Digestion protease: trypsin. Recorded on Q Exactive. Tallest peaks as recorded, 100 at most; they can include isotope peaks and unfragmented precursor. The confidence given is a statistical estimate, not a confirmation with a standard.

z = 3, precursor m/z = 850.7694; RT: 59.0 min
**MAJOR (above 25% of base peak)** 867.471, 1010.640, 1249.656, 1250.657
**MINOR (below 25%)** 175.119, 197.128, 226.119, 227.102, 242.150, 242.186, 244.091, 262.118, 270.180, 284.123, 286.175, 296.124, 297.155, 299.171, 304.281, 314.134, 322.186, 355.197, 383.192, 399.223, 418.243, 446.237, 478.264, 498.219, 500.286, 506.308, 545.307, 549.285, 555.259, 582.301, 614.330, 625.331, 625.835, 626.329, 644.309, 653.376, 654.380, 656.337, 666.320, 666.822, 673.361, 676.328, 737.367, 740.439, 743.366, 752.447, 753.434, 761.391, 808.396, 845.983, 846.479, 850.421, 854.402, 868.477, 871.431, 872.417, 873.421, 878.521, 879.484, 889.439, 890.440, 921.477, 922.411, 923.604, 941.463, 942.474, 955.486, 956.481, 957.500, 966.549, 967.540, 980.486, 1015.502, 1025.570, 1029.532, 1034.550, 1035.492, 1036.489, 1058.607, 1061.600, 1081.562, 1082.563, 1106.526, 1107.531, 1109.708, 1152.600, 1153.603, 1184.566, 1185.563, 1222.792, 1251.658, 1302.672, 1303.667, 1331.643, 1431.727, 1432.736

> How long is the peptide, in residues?
Number of residues: 23.

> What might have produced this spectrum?
  LANFVQSEPESVPADVDVFALFR (0.99)

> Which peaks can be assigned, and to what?
ion	m/z
y1+	175.119
int(PAD)	284.123
int(SEP-H2O)	296.124
b3+	299.171
int(SEP)	314.134
y2+	322.186
int(SVPA)	355.197
int(VPAD)	383.192
y3-NH3+	418.243
b4+	446.237
int(PADVD)	498.219
y4+	506.308
b5+	545.307
y11++	625.331
y11++ iso1	625.835
y5+	653.376
y5+ iso1	654.380
b6-NH3+	656.337
b6+	673.361
b7-NH3+	743.366
y6+	752.447
y7+	867.471
y7+ iso1	868.477
b8-H2O+	871.431
b8-NH3+	872.417
b8-NH3+ iso1	873.421
b8+	889.439
b8+ iso1	890.440
y8+	966.549
y9+	1081.562
y9+ iso1	1082.563
y10+	1152.600
y10+ iso1	1153.603
b11-H2O+	1184.566
b11-H2O+ iso1	1185.563
y11+	1249.656
y11+ iso1	1250.657
y11+ iso2	1251.658

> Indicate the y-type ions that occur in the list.
y1, y2, y4, y5, y6, y7, y8, y9, y10 and y11.

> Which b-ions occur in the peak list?
b3, b4, b5, b6 and b8.